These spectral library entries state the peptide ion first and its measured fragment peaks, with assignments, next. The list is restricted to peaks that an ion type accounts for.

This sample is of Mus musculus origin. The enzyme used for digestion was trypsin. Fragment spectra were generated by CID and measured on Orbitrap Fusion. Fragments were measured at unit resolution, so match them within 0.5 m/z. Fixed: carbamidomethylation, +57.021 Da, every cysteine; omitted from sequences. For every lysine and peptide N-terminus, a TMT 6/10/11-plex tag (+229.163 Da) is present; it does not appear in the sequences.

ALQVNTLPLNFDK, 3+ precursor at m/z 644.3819
376.33;124 <y1>
377.40;28 <y1 isotope>
419.81;154 <b6-H2O^2>
428.79;188 <b6^2>
476.35;578 <b7-H2O^2>
481.85;674 <y6^2>
485.45;204 <b7^2>
491.46;250 <y2>
492.59;15 <y2 isotope>
538.44;29 <y7^2>
542.40;46 <b3>
581.65;25 <b9-H2O^2>
638.47;144 <y3>
639.37;20 <y3 isotope>
712.23;47 <b11-H2O^2>
721.09;249 <b11^2>
752.43;124 <y4>
753.47;34 <y4 isotope>
755.65;24 <b5>
838.58;140 <b6-H2O>
856.63;111 <b6>
865.62;37 <y5>
945.65;138 <y6-NH3>
946.81;29 <y6-NH3 isotope>
962.66;1000 <y6>
963.65;128 <y6 isotope>
969.69;699 <b7>
970.61;67 <b7 isotope>
1075.70;14 <y7>
Estimated probability: 0.99